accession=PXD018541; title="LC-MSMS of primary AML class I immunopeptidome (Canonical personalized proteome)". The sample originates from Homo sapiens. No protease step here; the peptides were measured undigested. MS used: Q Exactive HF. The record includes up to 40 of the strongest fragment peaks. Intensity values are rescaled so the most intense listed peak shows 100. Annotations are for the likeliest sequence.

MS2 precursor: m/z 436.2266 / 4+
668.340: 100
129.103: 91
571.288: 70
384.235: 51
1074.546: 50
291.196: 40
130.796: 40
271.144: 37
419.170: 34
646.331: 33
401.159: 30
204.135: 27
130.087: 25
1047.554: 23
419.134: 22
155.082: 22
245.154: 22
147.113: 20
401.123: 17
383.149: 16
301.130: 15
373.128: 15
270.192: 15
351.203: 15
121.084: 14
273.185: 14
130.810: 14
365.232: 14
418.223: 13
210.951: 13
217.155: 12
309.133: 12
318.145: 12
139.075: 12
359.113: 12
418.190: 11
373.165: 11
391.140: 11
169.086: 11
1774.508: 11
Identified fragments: y1 147.113 | y2 204.135 | y3 351.203 | y5 571.288 | y6 668.340 | b2 270.192 | b3 384.235 | b5 646.331 | b8 1074.546 | y1-H2O 129.103 | y1-NH3 130.087 | PGY internal 318.145
Candidate: RINFDKYHPGYFGK (confidence 0.99)
PTMs: none
Molecular formula: C83H116N22O20
Matched intensity: 50%
Bonds covered: 8 of 13
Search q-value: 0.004
Source protein: Large ribosomal subunit protein uL15 (RPL27A, P46776)
Neutral mass: 1740.877 Da
Order taken from the database: R1-I2, F4-D5, K6-H8, G10-Y11